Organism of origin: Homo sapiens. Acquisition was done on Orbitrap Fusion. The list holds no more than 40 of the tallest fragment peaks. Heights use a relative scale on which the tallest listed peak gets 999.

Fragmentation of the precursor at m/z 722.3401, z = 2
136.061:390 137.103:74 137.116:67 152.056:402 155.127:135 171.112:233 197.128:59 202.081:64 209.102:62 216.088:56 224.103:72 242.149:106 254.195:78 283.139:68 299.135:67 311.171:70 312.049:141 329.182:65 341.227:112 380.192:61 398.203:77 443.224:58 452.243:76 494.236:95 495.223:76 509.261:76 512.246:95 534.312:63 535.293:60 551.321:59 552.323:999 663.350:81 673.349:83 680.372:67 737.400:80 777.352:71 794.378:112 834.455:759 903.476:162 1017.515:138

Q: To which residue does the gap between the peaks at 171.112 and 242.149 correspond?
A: The gap amounts to 71.037; the matching residue is alanine (A) at residue mass 71.037.

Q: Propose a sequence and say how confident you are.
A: LGASNS(ph)PGQPNSVK(+8) [0.99]

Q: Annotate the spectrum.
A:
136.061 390 ?
137.103 74 ?
137.116 67 y1-H2O
152.056 402 ?
155.127 135 y1
171.112 233 b2
197.128 59 ?
202.081 64 int(SN)
209.102 62 ?
216.088 56 ?
224.103 72 ?
242.149 106 b3
254.195 78 y2
283.139 68 int(PGQ)
299.135 67 int(PNS)
311.171 70 b4-H2O
312.049 141 ?
329.182 65 b4
341.227 112 y3
380.192 61 int(PGQP)
398.203 77 int(PNSV)
443.224 58 b5
452.243 76 y9-H3PO4^2
494.236 95 int(PGQPN)
495.223 76 ?
509.261 76 y10-H3PO4^2
512.246 95 b6-H3PO4
534.312 63 y5-H2O
535.293 60 y5-NH3
551.321 59 ?
552.323 999 y5
663.350 81 y6-NH3
673.349 83 precursor-H3PO4^2
680.372 67 ?
737.400 80 y7
777.352 71 ?
794.378 112 b9-H3PO4
834.455 759 y8
903.476 162 y9-H3PO4
1017.515 138 y10-H3PO4

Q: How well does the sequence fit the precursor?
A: m/z (calc) = 722.3396; error = +0.7 ppm.